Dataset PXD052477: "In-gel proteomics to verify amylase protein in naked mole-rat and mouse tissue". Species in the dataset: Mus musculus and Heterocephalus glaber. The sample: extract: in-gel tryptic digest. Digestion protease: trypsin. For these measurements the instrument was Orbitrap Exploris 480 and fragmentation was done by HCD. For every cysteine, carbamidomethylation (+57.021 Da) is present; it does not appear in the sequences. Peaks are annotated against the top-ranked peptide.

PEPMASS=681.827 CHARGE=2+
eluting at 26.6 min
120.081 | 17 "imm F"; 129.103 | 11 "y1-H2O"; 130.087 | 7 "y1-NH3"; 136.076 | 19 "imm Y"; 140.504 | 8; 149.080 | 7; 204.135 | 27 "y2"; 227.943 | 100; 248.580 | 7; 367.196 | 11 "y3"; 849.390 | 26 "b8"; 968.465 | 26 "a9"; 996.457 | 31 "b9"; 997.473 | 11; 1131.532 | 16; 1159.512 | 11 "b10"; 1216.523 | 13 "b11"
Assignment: ASFRGDTNFYGK (90%)
Chemical formula: C61H87N17O19; Calculated mass: 1361.6364 Da; Observed mass: 1361.639 Da; Residues the ladder does not order: A1-N8